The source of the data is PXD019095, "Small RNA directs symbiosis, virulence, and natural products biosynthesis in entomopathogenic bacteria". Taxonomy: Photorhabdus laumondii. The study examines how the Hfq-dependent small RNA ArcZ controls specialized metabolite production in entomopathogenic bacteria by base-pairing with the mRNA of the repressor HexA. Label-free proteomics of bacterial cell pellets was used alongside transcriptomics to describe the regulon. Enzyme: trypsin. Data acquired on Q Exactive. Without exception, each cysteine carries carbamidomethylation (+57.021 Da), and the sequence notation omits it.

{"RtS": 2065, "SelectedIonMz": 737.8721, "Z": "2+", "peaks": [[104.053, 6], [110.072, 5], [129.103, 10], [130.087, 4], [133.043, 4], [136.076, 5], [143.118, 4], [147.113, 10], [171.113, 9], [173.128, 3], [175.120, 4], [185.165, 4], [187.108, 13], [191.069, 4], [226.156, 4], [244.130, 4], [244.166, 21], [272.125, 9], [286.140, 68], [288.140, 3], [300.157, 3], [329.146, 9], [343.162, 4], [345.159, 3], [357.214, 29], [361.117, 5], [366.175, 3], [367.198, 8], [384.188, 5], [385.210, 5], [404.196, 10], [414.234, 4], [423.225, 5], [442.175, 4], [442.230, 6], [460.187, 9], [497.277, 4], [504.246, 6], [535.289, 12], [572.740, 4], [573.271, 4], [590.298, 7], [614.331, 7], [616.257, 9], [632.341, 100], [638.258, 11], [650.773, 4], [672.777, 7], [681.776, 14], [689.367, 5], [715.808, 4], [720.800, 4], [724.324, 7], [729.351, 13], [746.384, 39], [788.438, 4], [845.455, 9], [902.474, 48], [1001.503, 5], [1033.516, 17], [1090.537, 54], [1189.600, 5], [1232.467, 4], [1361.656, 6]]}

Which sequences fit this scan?
IGDVGMGVNPPAGYK (almost certain)

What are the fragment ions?
y1 (147.113) | y3 (367.198) | y5 (535.289) | y6 (632.341) | y7 (746.384) | y8 (845.455) | y9 (902.474) | y10 (1033.516) | y11 (1090.537) | y12 (1189.600) | y14 (1361.656) | b2 (171.113) | b3 (286.140) | b4 (385.210) | b5 (442.230) | b6 (573.271) | y1-H2O (129.103) | y1-NH3 (130.087) | a2 (143.118) | a4 (357.214) | a5 (414.234) | int GDV (272.125) | int VGM (288.140) | int GDVG (329.146) | int VGMG (345.159) | imm(M) (104.053) | imm(Y) (136.076)

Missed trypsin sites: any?
Zero missed sites.

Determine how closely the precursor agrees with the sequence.
Theoretical m/z 737.8716; mass error +0.7 ppm.